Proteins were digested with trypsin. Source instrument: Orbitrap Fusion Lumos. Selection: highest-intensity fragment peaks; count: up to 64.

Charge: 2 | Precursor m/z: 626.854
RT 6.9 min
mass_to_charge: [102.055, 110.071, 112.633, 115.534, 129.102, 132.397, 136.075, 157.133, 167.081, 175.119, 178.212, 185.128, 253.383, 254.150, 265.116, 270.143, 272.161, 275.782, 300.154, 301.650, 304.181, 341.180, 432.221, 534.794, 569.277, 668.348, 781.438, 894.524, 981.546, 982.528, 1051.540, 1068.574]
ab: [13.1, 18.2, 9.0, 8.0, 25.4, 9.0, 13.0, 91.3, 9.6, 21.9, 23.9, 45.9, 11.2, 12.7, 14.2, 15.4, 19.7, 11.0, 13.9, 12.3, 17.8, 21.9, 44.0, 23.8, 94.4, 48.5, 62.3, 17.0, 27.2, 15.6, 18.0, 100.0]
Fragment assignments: {"432.221": "y4", "569.277": "y5 +H", "668.348": "y6 +V", "781.438": "y7 +L", "894.524": "y8 +L", "981.546": "y9 +S", "1068.574": "y10 +S", "534.794": "y10(2+)", "185.128": "b2 +AL", "272.161": "b3 +S", "129.102": "y1-H2O", "1051.540": "y10-NH3", "254.150": "b3-H2O", "341.180": "b4-H2O", "157.133": "a2", "110.071": "imm. H"}
Suggested sequence: ALSSLLVHGNNK (secure, 99%)
PTMs: none | Elemental formula: C54H93N17O17 | Calculated mass: 1251.6935 Da | Intensity explained: 75% | Neutral mass: 1251.693 Da